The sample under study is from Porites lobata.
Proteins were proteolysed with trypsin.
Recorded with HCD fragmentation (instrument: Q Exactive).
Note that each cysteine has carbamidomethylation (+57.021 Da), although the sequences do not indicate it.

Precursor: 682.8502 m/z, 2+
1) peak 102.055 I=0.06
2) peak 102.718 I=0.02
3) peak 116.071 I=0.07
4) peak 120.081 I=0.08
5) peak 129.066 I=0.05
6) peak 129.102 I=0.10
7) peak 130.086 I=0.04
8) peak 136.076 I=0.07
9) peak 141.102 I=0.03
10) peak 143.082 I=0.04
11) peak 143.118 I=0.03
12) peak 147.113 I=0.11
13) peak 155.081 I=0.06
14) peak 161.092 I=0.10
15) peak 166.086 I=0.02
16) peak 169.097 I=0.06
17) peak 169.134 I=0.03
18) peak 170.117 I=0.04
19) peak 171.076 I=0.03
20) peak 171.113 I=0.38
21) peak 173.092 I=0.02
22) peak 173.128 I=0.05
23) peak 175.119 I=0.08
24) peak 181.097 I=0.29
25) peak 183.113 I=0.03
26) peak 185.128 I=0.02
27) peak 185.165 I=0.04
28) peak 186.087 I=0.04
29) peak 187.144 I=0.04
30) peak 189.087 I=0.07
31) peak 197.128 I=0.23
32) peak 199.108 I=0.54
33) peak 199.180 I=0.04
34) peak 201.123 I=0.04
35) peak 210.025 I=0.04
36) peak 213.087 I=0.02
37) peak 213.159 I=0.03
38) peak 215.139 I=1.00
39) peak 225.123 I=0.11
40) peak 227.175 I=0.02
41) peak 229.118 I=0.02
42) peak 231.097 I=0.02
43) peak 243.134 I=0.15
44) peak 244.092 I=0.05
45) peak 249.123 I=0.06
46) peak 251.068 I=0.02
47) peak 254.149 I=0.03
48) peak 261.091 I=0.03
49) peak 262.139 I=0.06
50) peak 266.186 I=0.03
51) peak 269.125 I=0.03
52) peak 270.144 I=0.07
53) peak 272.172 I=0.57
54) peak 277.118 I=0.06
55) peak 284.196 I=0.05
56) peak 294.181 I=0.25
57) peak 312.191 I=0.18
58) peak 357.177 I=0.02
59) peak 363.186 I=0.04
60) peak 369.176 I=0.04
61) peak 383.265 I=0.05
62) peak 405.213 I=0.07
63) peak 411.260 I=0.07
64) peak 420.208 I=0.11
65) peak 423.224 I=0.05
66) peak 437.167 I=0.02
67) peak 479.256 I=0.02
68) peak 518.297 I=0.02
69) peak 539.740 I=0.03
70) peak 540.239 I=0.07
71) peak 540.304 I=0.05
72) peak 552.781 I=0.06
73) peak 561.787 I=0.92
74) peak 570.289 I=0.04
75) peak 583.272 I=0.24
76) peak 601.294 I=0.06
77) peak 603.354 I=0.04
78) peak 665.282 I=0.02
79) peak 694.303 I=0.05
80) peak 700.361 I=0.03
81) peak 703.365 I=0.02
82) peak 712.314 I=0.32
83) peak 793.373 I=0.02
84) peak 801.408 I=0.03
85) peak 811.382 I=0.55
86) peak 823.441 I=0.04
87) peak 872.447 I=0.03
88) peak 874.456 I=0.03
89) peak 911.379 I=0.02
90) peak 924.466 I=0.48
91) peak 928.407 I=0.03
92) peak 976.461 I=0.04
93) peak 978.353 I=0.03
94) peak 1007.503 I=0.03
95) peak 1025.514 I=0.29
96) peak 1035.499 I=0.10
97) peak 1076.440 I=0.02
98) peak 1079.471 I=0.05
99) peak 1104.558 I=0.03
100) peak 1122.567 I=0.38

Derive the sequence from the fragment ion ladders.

The neutral mass calculated from the precursor m/z 682.8502 and charge 2+ is 1363.686 Da.

y ladder as read from the C-terminus, with water plus a proton (19.018) as the base:
y1 147.113: +128.095 = K
y2 262.139: +115.026 = D
y3 363.186: +101.047 = T
y4 420.208: +57.022 = G
y5 583.272: +163.064 = Y
y6 712.314: +129.042 = E
y7 811.382: +99.068 = V
y8 924.466: +113.084 = L/I
y9 1025.514: +101.048 = T
y10 1122.567: +97.053 = P
Taking the last y ion from MH+ leaves 242.13 = a gap, perhaps E + L/I, or K + N

That gives {242.13}PTLVEYGTDK; these steps do not settle the rest. L = Leu or Ile.

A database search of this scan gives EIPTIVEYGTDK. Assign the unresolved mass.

The gap of 242.13 is EI, calculated 242.127.
Whole peptide: calculated 1363.687 Da, measured 1363.686.

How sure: high
Annotation: a1 (102.055) | y1-H2O (129.102) | y1-NH3 (130.086) | immonium Y (136.076) | y1 (147.113) | internal PT-CO (171.113) | internal PT-H2O (181.097) | internal IV-CO (185.165) | internal PT (199.108) | internal VE-CO (201.123) | internal IV (213.159) | a2 (215.139) | b2-H2O (225.123) | internal VE (229.118) | b2 (243.134) | y2 (262.139) | a3 (312.191) | y3 (363.186) | internal PTIV (411.260) | y4 (420.208) | b4-H2O (423.224) | internal YGTD (437.167) | internal PTIVE (540.304) | y10-H2O²⁺ (552.781) | y10²⁺ (561.787) | y5 (583.272) | y6-H2O (694.303) | internal PTIVEY (703.365) | y6 (712.314) | y7-H2O (793.373) | y7 (811.382) | y8 (924.466) | y9-H2O (1007.503) | y9 (1025.514) | y10-H2O (1104.558) | y10 (1122.567)
Likely interfering peptide: TSPGVDKPDYLATVDVDPR (3+, m/z 682.35): y1 (175.119) | b2 (189.087) | y2 (272.172) | y5 (601.294) | y6 (700.361) | y7 (801.408) | y8 (872.447)